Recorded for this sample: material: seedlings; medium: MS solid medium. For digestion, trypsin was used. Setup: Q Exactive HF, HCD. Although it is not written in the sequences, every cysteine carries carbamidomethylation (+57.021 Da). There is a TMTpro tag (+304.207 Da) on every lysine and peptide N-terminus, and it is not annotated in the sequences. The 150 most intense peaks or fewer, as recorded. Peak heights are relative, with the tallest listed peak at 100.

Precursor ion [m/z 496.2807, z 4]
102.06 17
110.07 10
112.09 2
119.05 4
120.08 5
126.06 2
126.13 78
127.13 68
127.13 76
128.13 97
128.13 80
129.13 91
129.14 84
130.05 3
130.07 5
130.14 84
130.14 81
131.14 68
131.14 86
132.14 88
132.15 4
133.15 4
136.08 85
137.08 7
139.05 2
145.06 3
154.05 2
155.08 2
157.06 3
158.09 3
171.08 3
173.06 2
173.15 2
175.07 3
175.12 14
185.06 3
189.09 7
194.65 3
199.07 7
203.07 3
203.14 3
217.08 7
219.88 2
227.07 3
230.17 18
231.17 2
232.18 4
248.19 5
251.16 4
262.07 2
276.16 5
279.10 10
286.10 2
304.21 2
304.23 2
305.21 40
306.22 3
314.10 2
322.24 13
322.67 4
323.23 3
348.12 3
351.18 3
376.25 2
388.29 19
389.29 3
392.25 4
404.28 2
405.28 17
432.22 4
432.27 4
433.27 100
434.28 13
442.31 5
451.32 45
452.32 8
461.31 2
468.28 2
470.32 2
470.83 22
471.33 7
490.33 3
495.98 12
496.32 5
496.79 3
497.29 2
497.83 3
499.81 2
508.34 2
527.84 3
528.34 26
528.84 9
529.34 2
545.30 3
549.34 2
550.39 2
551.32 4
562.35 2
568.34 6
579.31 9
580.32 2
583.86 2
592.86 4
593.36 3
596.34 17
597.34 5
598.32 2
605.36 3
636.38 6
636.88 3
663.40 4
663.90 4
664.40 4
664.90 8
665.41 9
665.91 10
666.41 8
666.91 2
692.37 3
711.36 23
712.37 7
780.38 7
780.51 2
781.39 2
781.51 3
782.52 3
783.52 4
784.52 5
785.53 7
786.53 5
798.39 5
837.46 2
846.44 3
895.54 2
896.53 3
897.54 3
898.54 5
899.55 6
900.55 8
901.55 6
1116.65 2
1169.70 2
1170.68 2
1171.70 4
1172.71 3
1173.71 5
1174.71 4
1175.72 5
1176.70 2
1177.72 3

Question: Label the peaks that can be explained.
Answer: 451.32 = y1 +K, 442.31 = y2++ +K, 470.83 = y3++ +G, 528.34 = y4++ +D, 592.86 = y5++ +E, 636.38 = y6++ +S, 433.27 = b1 +Q, 596.34 = b2 +Y, 711.36 = b3 +D, 798.39 = b4 +S, 583.86 = y5-H2O++, 579.31 = b2-NH3, 780.38 = b4-H2O, 405.28 = a1, 568.34 = a2, 145.06 = int(DG-CO), 173.06 = int(DG), 175.07 = int(DS-CO), 185.06 = int(DS-H2O), 189.09 = int(SE-CO), 199.07 = int(SE-H2O), 203.07 = int(DS), 217.08 = int(SE), 279.10 = int(YD), 490.33 = int(GK), 605.36 = int(DGK), 102.06 = imm E, 136.08 = imm Y, 305.21 = whole tag, 126.13 = tag reporter, 127.13 = tag reporter, 127.13 = tag reporter, 128.13 = tag reporter, 128.13 = tag reporter, 129.13 = tag reporter, 129.14 = tag reporter, 130.14 = tag reporter, 130.14 = tag reporter, 131.14 = tag reporter, 131.14 = tag reporter, 132.14 = tag reporter, 132.15 = tag reporter, 133.15 = tag reporter, 137.08 = imm Y isotope, 306.22 = whole tag isotope, 434.28 = b1 isotope, 452.32 = y1 isotope, 471.33 = y3++ isotope, 528.84 = y4++ isotope, 529.34 = y4++ 2nd isotope, 580.32 = b2-NH3 isotope, 593.36 = y5++ isotope, 597.34 = b2 isotope, 636.88 = y6++ isotope, 712.37 = b3 isotope, 781.39 = b4-H2O isotope

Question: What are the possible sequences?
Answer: QYDSEDGKK 0.99
Another precursor seems to contribute: SHDGPFIAGER/3 at m/z 497.26, with 175.12 = y1, 432.22 = y4, 545.30 = y5, 692.37 = y6, 846.44 = y8